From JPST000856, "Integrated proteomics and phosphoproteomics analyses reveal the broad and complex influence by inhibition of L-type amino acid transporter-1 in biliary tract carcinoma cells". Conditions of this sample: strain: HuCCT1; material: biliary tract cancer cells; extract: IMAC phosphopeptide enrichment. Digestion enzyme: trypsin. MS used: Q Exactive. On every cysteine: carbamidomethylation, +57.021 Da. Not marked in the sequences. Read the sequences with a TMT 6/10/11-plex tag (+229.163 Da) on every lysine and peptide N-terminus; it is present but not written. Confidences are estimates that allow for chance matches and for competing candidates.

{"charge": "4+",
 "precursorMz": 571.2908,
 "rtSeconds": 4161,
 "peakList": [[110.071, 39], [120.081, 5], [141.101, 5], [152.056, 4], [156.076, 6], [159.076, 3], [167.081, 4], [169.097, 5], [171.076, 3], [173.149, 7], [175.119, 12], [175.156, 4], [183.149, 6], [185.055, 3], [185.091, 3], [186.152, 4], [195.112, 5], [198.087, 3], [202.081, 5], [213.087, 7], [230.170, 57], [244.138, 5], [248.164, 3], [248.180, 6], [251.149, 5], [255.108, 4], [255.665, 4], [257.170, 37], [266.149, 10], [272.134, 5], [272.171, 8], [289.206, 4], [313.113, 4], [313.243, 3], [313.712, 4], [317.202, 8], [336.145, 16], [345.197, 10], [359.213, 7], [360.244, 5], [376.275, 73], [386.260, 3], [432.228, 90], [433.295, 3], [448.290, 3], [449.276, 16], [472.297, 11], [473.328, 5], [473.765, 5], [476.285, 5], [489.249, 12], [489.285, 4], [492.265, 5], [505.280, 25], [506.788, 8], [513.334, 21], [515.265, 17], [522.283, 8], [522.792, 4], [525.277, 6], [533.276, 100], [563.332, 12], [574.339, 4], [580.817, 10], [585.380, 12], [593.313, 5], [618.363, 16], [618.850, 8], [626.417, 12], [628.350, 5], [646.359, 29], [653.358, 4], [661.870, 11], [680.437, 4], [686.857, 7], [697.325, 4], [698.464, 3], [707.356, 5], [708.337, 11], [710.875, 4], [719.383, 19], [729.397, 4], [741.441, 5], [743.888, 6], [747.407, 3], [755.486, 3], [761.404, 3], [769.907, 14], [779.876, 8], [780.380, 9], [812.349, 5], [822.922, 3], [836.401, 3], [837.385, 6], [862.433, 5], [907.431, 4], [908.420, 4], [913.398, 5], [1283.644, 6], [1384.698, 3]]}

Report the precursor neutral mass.
2281.134 Da, the result of (m/z minus 1.00728) times 4.

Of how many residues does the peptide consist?
15 residues.

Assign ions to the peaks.
y1 +K at 376.275; y2 +H at 513.334; y2++ at 257.170; y3 +L at 626.417; y3++ at 313.712; y4 +D at 741.441; y5++ +R at 449.276; y6++ +D at 506.788; y7++ +I at 563.332; b1 +S at 317.202; b2 +D at 432.228; b3 +T at 533.276; b4 +L at 646.359; b5 +T at 747.407; b6 +D at 862.433; y8-NH3++ at 618.850; y9-H3PO4++ at 661.870; y10-H3PO4++ at 719.383; y11-H3PO4++ at 769.907; b3-H2O at 515.265; b4-H2O at 628.350; b5-H2O at 729.397; b12-H3PO4++ at 779.876; a1 at 289.206; a3 at 505.280; a4 at 618.363; internal-DR-CO at 244.138; internal-LH at 251.149; internal-DR at 272.134; imm. H at 110.071; whole tag at 230.170; b12-H3PO4++ 13C at 780.380

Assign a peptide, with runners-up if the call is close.
SDTLTDS(ph)QIDRDLHK, high

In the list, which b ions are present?
b1, b2, b3, b4, b5 and b6.

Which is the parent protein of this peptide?
Probable helicase senataxin (SETX, Q7Z333), residues 950 to 964.